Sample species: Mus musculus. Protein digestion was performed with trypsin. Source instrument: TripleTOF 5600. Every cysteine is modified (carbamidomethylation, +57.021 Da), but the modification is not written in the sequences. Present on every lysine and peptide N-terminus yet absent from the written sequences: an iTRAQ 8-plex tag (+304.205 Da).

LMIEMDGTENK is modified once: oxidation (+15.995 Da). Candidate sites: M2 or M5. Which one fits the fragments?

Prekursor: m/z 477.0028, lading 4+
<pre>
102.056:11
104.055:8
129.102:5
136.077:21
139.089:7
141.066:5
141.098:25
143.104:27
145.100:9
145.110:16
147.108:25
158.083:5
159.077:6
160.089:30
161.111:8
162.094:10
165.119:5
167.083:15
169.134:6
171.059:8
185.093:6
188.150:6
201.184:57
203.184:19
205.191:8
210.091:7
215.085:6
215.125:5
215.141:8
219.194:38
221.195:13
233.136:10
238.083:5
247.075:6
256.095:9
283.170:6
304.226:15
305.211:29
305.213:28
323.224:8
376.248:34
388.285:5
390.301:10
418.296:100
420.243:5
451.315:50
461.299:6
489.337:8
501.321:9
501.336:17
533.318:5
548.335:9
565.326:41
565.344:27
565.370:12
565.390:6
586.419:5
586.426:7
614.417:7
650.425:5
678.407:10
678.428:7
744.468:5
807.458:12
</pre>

b2 at 565.326, b3 at 678.407 and b4 at 807.458: consistent with M2, not with M5. The peptide is LM[Oxidation]IEMDGTENK; the site is M2.

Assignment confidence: 99%
What each peak is:
ion	m/z
imm E	102.056
imm M	104.055
whole tag	305.211
a1	390.301
b1	418.296
y1	451.315
y2-NH3	548.335
b2	565.326
y2	565.370
b3-CH4SO	614.417
a3	650.425
b3	678.407
b4	807.458